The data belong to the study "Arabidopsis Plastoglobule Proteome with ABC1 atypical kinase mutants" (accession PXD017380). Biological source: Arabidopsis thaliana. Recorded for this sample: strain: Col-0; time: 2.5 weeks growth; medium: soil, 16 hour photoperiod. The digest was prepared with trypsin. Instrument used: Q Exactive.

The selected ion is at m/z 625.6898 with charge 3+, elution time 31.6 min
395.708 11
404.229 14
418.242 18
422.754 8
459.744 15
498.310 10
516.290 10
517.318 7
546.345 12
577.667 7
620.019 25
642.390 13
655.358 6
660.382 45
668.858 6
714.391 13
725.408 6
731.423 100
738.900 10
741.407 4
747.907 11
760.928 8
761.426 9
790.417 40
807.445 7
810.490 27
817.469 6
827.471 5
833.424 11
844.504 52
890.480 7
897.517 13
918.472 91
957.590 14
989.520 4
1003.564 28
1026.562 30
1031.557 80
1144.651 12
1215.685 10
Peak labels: {"y4": 418.24, "y5": 546.35, "y6": 660.38, "y7": 731.42, "y8": 844.50, "y8^2": 422.75, "y9": 957.59, "b4": 498.31, "b6": 790.42, "b6^2": 395.71, "b7": 918.47, "b7^2": 459.74, "b8": 1031.56, "b8^2": 516.29, "b9": 1144.65, "b10": 1215.69, "y7-NH3": 714.39, "y8-NH3": 827.47, "a7": 890.48, "a8": 1003.56, "precursor-NH3^3": 620.02}
Best hit: IRDLYEQLIANKATAR
ID confidence: secure
Modifications: none
Calculated mass: 1874.0374 Da
Precursor mass error: +5.4 ppm
Protein: Phosphoribulokinase, chloroplastic (At1g32060, P25697)
Protein positions: 375-390
Species: Arabidopsis thaliana